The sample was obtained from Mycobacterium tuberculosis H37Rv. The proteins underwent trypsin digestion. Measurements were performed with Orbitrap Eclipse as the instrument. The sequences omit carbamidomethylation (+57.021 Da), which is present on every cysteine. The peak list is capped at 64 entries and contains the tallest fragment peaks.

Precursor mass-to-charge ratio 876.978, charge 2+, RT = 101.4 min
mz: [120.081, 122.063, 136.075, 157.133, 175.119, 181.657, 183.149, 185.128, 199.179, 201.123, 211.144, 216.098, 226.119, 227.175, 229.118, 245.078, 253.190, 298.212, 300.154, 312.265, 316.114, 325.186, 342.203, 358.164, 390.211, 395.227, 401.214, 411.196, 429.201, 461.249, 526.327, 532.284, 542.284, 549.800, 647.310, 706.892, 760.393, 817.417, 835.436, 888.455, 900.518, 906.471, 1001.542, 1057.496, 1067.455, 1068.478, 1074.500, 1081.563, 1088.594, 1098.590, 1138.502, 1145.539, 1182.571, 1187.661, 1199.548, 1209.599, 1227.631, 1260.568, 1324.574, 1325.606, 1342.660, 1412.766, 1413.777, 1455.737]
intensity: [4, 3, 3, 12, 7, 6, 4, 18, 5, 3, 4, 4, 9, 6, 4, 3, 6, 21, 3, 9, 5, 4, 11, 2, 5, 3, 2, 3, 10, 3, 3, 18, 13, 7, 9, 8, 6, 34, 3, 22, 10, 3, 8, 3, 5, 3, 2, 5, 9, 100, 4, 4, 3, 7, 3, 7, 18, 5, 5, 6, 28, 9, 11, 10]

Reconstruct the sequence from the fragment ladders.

Converting the precursor at m/z 876.978 (2+) to neutral mass gives 1751.941 Da.

The y ions, taken from the C-terminus, build up from water plus a proton (19.018):
y1 175.119: +156.101 = R
y3 390.211: +215.092 = a gap that may be N + T, or Q + S (this step gives no order)
y4 461.249: +71.038 = A
y5 532.284: +71.035 = A
y6 647.310: +115.026 = D
y7 760.393: +113.083 = L/I
y8 817.417: +57.024 = G
y9 888.455: +71.038 = A
y10 1001.542: +113.087 = L/I
y11 1098.590: +97.048 = P
y12 1227.631: +129.041 = E
y13 1342.660: +115.029 = D
y14 1455.737: +113.077 = L/I
Difference between MH+ and the last y ion: 297.21 = a gap (residues unknown)

Take a proton (1.007) as the start and read the b series from the N-terminus:
b2 185.128: +184.121 = a gap that may be A + L/I (this step gives no order)
b3 298.212: +113.084 = L/I
b5 526.327: +228.115 = a gap that may be D + L/I, or E + V (this step gives no order)

These singly charged ions give only part of the sequence: [gap 184.121]LLDEPLAGLDAA[gap 215.092]R. L = Leu or Ile.

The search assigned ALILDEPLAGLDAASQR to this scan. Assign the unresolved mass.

AL accounts for the 184.121 gap (calc. 184.121).
SQ accounts for the 215.092 gap (calc. 215.091).
Its calculated mass is 1751.942 Da, and the precursor gives 1751.941.

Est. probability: 99%
Peak annotations:
a2	157.133
y1	175.119
internal PL-CO	183.149
b2	185.128
internal LI-CO	199.179
internal LD-CO	201.123
internal PL	211.144
internal SQ	216.098
internal LI	227.175
internal LD	229.118
internal DE	245.078
b3	298.212
internal LDA	300.154
internal ILD	342.203
internal LDE	358.164
y3	390.211
y4	461.249
b5	526.327
y5	532.284
y11^2	549.800
y6	647.310
y7	760.393
y8	817.417
y9	888.455
y10	1001.542
y11-NH3	1081.563
y11	1098.590
y12	1227.631
y13	1342.660
y14	1455.737